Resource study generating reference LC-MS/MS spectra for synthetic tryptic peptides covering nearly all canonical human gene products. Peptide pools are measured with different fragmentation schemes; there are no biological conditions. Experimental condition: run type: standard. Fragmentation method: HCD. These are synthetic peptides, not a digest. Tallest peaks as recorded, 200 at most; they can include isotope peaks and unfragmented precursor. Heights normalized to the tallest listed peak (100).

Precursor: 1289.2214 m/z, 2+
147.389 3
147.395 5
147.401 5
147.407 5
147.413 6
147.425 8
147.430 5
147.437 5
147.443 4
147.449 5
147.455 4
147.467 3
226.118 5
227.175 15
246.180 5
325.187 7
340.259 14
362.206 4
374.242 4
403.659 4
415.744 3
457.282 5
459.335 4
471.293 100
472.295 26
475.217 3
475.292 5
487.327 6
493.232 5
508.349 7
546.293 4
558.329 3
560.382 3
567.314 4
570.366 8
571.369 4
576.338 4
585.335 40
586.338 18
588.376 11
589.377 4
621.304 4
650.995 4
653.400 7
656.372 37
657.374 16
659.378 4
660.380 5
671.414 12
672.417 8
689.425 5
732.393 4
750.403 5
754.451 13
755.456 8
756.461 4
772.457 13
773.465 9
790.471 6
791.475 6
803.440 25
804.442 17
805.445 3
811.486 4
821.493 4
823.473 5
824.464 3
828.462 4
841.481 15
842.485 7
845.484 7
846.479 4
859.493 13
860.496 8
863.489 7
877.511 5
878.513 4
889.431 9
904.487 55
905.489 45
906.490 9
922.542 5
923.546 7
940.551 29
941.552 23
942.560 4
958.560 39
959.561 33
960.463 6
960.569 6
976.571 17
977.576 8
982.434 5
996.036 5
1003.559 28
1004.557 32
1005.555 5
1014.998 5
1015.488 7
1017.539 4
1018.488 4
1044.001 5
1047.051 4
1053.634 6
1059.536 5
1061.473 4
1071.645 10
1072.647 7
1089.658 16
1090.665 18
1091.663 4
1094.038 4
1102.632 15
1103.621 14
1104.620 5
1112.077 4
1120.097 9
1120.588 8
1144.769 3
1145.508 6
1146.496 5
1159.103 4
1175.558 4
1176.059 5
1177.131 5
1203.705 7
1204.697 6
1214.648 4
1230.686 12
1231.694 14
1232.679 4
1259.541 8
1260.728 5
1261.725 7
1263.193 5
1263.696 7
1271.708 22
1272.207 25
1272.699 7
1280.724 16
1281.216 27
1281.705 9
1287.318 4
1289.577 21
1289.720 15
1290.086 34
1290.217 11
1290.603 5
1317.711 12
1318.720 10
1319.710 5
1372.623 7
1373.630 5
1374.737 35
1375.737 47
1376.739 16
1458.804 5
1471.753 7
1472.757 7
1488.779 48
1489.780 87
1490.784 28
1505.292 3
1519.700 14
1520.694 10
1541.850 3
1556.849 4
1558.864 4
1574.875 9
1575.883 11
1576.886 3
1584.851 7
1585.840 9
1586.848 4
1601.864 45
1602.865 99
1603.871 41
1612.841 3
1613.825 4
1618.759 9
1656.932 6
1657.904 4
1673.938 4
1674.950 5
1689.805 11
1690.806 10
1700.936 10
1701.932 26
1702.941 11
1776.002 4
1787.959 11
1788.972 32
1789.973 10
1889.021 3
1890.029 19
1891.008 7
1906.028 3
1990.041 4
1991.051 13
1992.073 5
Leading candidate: ILLFTTTSVINGSQVVTFANPQVK, very high
Modifications: none
Molecular formula: C118H193N29O35
Backbone bonds with an ion: 22 of 23
What each peak is: int. PQ at 226.12; b_2 at 227.18; y_2 at 246.18; int. PQV at 325.19; b_3 at 340.26; int. LFT at 362.21; y_3 at 374.24; a_4 at 459.34; y_4 at 471.29; y_4 M+1 at 472.30; int. LLFT at 475.29; b_4 at 487.33; a_5 at 560.38; b_5-18 at 570.37; b_5-18 M+1 at 571.37; y_5 at 585.34; y_5 M+1 at 586.34; b_5 at 588.38; b_5 M+1 at 589.38; y_6 at 656.37; y_6 M+1 at 657.37; b_6-18 at 671.41; b_6-18 M+1 at 672.42; b_6 at 689.43; b_7-18 at 772.46; b_7-18 M+1 at 773.47; b_7 at 790.47; b_7 M+1 at 791.48; y_7 at 803.44; y_7 M+1 at 804.44; y_7 M+2 at 805.45; b_8-18 at 859.49; b_8-18 M+1 at 860.50; b_8 at 877.51; b_8 M+1 at 878.51; y_8 at 904.49; y_8 M+1 at 905.49; y_8 M+2 at 906.49; b_9-18 at 958.56; b_9-18 M+1 at 959.56; b_9-18 M+2 at 960.57; b_9 at 976.57; b_9 M+1 at 977.58; y_9 at 1003.56; y_9 M+1 at 1004.56; y_9 M+2 at 1005.56; b_10-18 at 1071.65; b_10-18 M+1 at 1072.65; b_10 at 1089.66; b_10 M+1 at 1090.67; b_10 M+2 at 1091.66; y_10 at 1102.63; b_11 at 1203.71; y_11 at 1230.69; y_11 M+1 at 1231.69; y_23^2 at 1232.68; b_12 at 1260.73; b_12 M+1 at 1261.73; y_12 at 1317.71; y_12 M+1 at 1318.72; y_13 at 1374.74; y_13 M+1 at 1375.74; y_13 M+2 at 1376.74; y_14-17 at 1471.75; y_14-17 M+1 at 1472.76; y_14 at 1488.78; b_15 at 1574.88; b_15 M+1 at 1575.88; b_15 M+2 at 1576.89; y_15-17 at 1584.85; y_15 at 1601.86; b_16-17 at 1656.93; b_16 at 1673.94; b_16 M+1 at 1674.95; y_16 at 1700.94; y_17 at 1787.96; y_18 at 1889.02; y_19 at 1990.04